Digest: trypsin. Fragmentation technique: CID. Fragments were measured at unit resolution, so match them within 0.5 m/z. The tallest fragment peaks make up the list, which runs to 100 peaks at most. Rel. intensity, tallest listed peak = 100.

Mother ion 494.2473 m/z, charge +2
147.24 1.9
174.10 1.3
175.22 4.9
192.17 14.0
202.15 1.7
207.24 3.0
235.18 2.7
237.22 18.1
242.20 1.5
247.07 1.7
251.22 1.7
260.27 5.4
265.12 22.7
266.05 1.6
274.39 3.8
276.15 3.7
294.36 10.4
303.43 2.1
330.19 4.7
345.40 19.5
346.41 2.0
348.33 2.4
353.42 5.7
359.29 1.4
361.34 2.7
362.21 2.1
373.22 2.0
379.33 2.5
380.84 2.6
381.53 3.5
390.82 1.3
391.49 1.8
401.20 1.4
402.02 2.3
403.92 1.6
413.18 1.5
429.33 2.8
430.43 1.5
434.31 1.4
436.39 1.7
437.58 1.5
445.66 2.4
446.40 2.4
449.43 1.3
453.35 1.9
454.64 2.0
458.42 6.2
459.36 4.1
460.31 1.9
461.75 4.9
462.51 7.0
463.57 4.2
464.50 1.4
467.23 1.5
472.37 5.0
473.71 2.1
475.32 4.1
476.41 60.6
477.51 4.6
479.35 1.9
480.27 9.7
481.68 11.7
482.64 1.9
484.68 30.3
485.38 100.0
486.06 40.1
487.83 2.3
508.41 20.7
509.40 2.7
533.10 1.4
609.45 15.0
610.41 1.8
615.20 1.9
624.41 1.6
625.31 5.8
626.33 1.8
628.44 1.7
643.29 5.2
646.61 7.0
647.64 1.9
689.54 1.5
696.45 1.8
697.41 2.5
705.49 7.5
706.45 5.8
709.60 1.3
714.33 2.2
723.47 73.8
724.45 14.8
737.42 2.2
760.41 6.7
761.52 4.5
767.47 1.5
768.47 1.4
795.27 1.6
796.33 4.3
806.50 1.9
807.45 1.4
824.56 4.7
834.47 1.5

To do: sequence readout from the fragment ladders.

Precursor (2+) at m/z 494.2473: neutral mass 986.480 Da.

y series, C-terminal end first, starting from the mass of water plus a proton (19.018):
y1 175.22: +156.20 = R
y2 274.39: +99.17 = V
y3 345.40: +71.01 = A
y4 508.41: +163.01 = Y
y5 609.45: +101.04 = T
y6 723.47: +114.02 = N
y7 824.56: +101.09 = T
MH+ - last y ion: 162.93 = Y

The b series goes from the N-terminus, and its starting value is a proton (1.007):
b2 265.12: +264.11 = maybe T + Y; order not shown
b3 379.33: +114.21 = N
b4 480.27: +100.94 = T
b5 643.29: +163.02 = Y
b6 714.33: +71.04 = A
Between the last b ion and the whole peptide (MH+ - H2O): 255.15 = maybe R + V; order not shown

The matching sequence is YTNTYAVR, which has a calculated mass of 986.482 Da.

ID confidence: confident, 99%
Peak labels:
- 175.22: y1
- 274.39: y2
- 345.40: y3
- 508.41: y4
- 609.45: y5
- 723.47: y6
- 824.56: y7
- 265.12: b2
- 379.33: b3
- 480.27: b4
- 643.29: b5
- 714.33: b6
- 705.49: y6-H2O
- 625.31: b5-H2O
- 697.41: b6-NH3
- 796.33: b7-NH3
- 237.22: a2
- 485.38: p-H2O^2+
- 509.40: y4 isotope
- 610.41: y5 isotope
- 724.45: y6 isotope